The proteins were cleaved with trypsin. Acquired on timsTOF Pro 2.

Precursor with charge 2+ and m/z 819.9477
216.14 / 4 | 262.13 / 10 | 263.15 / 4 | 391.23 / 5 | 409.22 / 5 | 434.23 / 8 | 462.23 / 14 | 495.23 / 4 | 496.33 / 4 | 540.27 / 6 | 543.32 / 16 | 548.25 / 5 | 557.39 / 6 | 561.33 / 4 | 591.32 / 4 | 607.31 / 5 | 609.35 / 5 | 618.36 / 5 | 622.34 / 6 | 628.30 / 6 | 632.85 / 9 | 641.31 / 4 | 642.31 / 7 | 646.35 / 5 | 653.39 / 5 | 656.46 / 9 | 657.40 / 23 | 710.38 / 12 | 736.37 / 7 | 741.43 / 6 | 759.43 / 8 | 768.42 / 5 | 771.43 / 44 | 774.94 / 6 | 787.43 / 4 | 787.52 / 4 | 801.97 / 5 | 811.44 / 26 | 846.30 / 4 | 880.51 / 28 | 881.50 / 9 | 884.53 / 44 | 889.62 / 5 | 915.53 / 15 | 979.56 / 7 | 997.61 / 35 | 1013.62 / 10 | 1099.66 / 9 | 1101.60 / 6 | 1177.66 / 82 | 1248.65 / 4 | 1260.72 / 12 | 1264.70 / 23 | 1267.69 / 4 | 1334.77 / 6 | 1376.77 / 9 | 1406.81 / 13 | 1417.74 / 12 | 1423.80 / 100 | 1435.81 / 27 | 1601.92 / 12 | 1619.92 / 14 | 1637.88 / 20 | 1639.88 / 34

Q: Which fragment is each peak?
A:
* 391.23 = y3
* 462.23 = b5
* 609.35 = y5
* 632.85 = y12 2+
* 642.31 = b7-H2O
* 710.38 = y6
* 811.44 = precursor-NH3 2+
* 880.51 = y8
* 979.56 = y9
* 1101.60 = b12
* 1177.66 = y11
* 1248.65 = b13
* 1264.70 = y12
* 1376.77 = b14

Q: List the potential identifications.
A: GFGLSPTVGLTAFKPF [very strong, 99%]

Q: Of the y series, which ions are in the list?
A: y3, y5, y6, y8, y9, y11 and y12.

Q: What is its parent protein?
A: Alpha-2-macroglobulin-like protein 1 (A2ML1, A8K2U0), residues 775 to 790.

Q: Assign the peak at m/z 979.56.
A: m/z 979.56 is identified as y9, representing the last 9 residues (VGLTAFKPF), charge 1+.